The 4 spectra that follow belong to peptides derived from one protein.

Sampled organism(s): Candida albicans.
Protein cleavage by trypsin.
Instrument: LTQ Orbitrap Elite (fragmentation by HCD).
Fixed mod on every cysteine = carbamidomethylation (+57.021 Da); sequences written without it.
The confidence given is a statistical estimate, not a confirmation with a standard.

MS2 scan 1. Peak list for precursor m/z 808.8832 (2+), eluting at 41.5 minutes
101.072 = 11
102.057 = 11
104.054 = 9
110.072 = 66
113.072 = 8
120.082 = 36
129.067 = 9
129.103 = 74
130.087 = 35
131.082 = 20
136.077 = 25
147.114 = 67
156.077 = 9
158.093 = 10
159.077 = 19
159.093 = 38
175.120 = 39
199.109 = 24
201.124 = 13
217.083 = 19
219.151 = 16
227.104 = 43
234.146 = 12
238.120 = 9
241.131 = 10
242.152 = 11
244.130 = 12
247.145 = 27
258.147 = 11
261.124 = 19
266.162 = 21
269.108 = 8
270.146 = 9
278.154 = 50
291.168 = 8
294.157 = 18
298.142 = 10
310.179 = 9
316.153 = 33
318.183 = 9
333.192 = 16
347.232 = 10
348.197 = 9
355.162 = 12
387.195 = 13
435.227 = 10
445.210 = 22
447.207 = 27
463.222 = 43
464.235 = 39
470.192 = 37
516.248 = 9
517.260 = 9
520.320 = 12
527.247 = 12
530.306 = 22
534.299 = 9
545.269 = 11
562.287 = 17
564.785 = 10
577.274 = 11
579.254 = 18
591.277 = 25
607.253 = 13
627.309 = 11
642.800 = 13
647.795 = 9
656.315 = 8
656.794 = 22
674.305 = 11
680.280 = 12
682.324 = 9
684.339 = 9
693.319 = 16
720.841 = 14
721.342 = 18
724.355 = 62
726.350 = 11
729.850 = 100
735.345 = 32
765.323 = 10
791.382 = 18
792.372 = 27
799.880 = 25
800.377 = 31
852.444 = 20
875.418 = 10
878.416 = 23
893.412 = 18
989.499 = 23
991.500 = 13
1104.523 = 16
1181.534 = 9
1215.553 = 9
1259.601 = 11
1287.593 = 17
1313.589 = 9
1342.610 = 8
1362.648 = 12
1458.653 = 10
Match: GTPEQDHKPYWMK 0.99
Peak identities: imm Q 101.072, imm E 102.057, imm M 104.054, imm H 110.072, y1-H2O 129.103, y1-NH3 130.087, a2 131.082, imm Y 136.077, y1 147.114, b2 159.077, imm W 159.093, b3-H2O 238.120, y2-NH3 261.124, y2 278.154, internal PEQ 355.162, b8++ 447.207, y3 464.235, internal PEQD 470.192, b10++ 577.274, internal PEQDH 607.253, y11-H2O++ 720.841, y11-NH3++ 721.342, y5 724.355, y11++ 729.850, internal PEQDHK 735.345, b7 765.323, parent-H2O++ 799.880, parent-NH3++ 800.377, y6 852.444, b8-H2O 875.418, b8 893.412, y7 989.499, y8 1104.523, y9-NH3 1215.553

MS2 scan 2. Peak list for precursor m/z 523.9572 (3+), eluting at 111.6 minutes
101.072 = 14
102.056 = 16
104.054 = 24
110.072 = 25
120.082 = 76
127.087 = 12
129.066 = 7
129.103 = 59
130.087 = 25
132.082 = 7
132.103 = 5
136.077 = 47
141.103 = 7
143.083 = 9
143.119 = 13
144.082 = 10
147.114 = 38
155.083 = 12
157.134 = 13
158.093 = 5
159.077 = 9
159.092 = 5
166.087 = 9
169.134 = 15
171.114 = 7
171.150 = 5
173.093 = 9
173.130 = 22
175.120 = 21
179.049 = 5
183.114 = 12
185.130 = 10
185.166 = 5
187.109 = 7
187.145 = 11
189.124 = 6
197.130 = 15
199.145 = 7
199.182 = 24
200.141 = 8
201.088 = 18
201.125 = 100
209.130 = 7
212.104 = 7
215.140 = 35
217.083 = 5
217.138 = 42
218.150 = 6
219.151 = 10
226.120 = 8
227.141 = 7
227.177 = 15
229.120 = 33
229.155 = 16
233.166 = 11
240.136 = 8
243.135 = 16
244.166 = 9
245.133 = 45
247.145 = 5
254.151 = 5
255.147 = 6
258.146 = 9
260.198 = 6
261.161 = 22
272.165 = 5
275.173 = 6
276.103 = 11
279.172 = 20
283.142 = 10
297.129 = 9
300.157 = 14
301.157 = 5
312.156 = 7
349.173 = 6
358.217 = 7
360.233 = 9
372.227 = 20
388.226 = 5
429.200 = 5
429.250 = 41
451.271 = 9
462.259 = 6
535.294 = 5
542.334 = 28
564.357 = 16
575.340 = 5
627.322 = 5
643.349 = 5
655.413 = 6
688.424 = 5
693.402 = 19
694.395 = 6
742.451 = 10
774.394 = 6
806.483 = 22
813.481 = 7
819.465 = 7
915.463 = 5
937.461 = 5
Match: DLAEVTGAASLIGPGAK 0.99
Peak identities: imm E 102.056, y1-H2O 129.103, y1-NH3 130.087, y1 147.114, y2-H2O 200.141, a2 201.125, internal GPG 212.104, y2 218.150, internal PGA 226.120, b2 229.120, y3-NH3 258.146, a3 272.165, y3 275.173, internal GPGA 283.142, b3 300.157, y4 372.227, b4 429.200, y5 429.250, y6 542.334, y7 655.413, y8 742.451, y9 813.481

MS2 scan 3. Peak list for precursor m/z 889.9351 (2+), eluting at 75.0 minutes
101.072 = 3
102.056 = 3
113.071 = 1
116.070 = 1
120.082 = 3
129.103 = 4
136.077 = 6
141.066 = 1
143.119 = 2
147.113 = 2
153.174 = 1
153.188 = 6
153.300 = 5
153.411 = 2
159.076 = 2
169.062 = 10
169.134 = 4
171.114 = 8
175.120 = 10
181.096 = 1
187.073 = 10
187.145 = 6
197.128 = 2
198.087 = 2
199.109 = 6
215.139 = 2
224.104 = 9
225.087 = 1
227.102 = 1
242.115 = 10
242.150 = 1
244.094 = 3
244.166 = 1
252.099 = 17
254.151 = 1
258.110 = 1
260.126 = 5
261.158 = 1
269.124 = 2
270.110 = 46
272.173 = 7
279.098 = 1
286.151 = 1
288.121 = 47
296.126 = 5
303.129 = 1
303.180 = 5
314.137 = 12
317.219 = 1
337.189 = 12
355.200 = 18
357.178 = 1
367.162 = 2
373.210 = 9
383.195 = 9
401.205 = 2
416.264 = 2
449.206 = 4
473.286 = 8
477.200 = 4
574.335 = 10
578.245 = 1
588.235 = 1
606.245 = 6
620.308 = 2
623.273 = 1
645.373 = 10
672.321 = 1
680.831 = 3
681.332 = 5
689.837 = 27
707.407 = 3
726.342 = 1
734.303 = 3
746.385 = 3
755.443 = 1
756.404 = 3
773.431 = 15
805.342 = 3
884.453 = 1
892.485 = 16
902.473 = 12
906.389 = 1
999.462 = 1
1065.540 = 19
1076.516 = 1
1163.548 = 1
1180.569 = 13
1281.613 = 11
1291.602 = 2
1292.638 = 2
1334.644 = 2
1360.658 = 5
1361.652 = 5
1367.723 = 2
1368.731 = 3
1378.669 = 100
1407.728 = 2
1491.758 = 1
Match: EGTIPTDYEQATGLQR 0.99
Peak identities: imm Q 101.072, a1 102.056, imm Y 136.077, internal GL-CO 143.119, a2 159.076, b2-H2O 169.062, internal GL 171.114, y1 175.120, internal PT-H2O 181.096, b2 187.073, internal TI-CO 187.145, internal TI-H2O 197.128, internal PT 199.109, internal TI 215.139, internal LQ 242.150, internal EQ 258.110, a3 260.126, b3-H2O 270.110, internal DY 279.098, y2-NH3 286.151, b3 288.121, internal PTD-H2O 296.126, y2 303.180, internal PTD 314.137, a4 373.210, b4-H2O 383.195, b4 401.205, y3 416.264, y4 473.286, internal PTDY 477.200, y5 574.335, internal PTDYE 606.245, y6 645.373, y12-H2O++ 680.831, y12-H2O++ 13C 681.332, y12++ 689.837, internal PTDYEQ 734.303, y13++ 746.385, y7-NH3 756.404, y7 773.431, y8 902.473, y9 1065.540, y10-NH3 1163.548, y10 1180.569, y11 1281.613, y12-H2O 1360.658, y12-NH3 1361.652, y12 1378.669, y13 1491.758

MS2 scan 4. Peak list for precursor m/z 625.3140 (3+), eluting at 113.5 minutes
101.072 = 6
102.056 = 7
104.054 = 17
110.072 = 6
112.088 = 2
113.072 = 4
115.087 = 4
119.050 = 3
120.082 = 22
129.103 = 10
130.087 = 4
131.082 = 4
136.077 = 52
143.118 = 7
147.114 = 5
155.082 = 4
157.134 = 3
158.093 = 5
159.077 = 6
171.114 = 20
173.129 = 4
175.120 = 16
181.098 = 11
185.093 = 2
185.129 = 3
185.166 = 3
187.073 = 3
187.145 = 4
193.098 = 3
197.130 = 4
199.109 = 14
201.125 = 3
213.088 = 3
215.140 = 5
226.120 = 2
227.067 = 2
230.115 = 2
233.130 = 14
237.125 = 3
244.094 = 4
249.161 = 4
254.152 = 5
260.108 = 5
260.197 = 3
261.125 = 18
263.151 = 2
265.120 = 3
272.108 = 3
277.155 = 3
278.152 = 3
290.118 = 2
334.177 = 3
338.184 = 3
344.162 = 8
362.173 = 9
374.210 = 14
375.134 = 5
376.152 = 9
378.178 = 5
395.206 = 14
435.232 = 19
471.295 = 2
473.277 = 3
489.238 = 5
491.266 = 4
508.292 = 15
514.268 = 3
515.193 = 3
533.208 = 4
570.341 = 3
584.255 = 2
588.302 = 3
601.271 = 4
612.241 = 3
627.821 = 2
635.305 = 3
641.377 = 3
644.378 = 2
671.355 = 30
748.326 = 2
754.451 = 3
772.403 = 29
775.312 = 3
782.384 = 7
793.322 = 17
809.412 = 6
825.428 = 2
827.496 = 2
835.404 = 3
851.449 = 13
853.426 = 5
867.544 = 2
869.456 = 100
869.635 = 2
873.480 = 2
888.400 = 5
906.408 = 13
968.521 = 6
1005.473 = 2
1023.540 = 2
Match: GTMQDPYLVPTYIGYR 0.99
Peak identities: imm Q 101.072, imm M 104.054, imm R-NH3 112.088, a2 131.082, imm Y 136.077, internal IG-CO 143.118, y1-NH3 158.093, b2 159.077, internal IG 171.114, y1 175.120, internal PT-H2O 181.098, internal DP-CO 185.093, internal VP 197.130, internal PT 199.109, internal DP 213.088, internal PY-CO 233.130, internal TY-CO 237.125, internal QD 244.094, internal YL-CO 249.161, internal MQ 260.108, internal PY 261.125, internal TY 265.120, b3-H2O 272.108, internal YL 277.155, b3 290.118, internal YIG 334.177, y2 338.184, internal PTY-H2O 344.162, internal PTY 362.173, internal PYL 374.210, internal MQD 375.134, internal DPY 376.152, y3-NH3 378.178, y3 395.206, y7++ 435.232, internal PYLV 473.277, internal DPYL 489.238, y4-NH3 491.266, y4 508.292, b5-H2O 515.193, b5 533.208, y5 671.355, y6 772.403, b7-H2O 775.312, b7 793.322, y7-H2O 851.449, y7 869.456, b8-H2O 888.400, b8 906.408, y8 968.521, b9 1005.473

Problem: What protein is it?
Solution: Cytochrome c oxidase subunit 4, mitochondrial (COX4, Q5ALV5).

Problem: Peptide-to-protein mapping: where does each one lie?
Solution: DLAEVTGAASLIGPGAK (39-55), EGTIPTDYEQATGLQR (56-71), GTMQDPYLVPTYIGYR (95-110), GTPEQDHKPYWMK (116-128).

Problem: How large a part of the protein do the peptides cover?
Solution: Sequence coverage is 39% (62 of 157 residues).